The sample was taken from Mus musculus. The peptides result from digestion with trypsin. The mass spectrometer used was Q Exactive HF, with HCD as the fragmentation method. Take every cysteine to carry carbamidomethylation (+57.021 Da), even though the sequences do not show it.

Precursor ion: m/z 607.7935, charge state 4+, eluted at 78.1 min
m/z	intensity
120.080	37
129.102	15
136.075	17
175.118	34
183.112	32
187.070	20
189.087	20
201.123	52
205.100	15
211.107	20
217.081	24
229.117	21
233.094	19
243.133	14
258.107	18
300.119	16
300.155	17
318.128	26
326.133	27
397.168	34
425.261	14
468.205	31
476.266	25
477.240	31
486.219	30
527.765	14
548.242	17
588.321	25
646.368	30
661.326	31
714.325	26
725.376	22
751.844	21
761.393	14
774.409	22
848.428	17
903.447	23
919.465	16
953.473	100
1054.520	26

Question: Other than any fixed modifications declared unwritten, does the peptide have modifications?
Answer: No modification to report.

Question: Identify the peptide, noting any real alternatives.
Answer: EVDAALDIVSETMTPMHYHLR
Est. probability: 99%

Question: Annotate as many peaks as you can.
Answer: 175.118: y1, 425.261: y3, 588.321: y4, 725.376: y5, 953.473: y7, 477.240: y7(2+), 1054.520: y8, 527.765: y8(2+), 751.844: y12(2+), 229.117: b2, 486.219: b5, 714.325: b7, 211.107: b2-H2O, 326.133: b3-H2O, 397.168: b4-H2O, 468.205: b5-H2O, 201.123: a2, 187.070: internal DA, 189.087: internal SE-CO, 205.100: internal TM-CO, 217.081: internal SE, 233.094: internal TM, 258.107: internal DAA, 300.119: internal SET-H2O, 300.155: internal ALD, 318.128: internal SET, 136.075: imm Y